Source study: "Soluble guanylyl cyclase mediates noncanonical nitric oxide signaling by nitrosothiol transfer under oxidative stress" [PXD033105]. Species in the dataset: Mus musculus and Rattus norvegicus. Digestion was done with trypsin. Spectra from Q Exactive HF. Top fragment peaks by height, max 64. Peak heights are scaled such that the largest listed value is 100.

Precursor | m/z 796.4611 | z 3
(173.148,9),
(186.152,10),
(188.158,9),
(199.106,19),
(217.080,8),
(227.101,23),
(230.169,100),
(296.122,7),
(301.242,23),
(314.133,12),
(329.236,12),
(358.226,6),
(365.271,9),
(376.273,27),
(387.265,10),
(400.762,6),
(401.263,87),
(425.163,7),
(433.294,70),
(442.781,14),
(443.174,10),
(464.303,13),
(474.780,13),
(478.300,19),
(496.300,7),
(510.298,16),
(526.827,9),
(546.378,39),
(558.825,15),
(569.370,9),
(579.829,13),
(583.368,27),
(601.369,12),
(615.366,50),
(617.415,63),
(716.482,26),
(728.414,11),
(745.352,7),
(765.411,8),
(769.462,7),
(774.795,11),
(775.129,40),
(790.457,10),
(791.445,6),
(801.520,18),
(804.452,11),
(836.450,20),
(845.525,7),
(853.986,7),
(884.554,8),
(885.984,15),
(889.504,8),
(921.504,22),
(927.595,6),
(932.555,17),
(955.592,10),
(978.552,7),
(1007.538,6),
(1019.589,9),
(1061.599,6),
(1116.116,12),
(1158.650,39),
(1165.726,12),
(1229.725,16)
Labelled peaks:
376.273	y1
433.294	y2
546.378	y3
617.415	y4
716.482	y5
845.525	y6
932.555	y7
1061.599	y8
1158.650	y9
579.829	y9²⁺
329.236	b1
801.520	b3
401.263	b3²⁺
474.780	b4²⁺
1019.589	b5
510.298	b5²⁺
558.825	b6²⁺
1229.725	b7
615.366	b7²⁺
728.414	b9²⁺
836.450	b11²⁺
885.984	b12²⁺
921.504	b13²⁺
884.554	b4-CH4SO
955.592	b5-CH4SO
1165.726	b7-CH4SO
301.242	a1
775.129	prec-CH4SO³⁺
790.457	prec-H2O³⁺
199.106	int. PE-CO
217.080	int. ES
227.101	int. PE
296.122	int. PES-H2O
314.133	int. PES
443.174	int. PESE
230.169	intact tag
Likeliest peptide: (tmt)-VK(tmt)DM(ox)APLPESEVALGK(tmt) (0.99)
Chemical formula: C98[13C]12H186N21[15N]3O31S
Precursor error: -5.7 ppm
Matched intensity: 77%
Bonds covered: 14 of 15
Species: Rattus norvegicus
Neutral mass: 2386.361 Da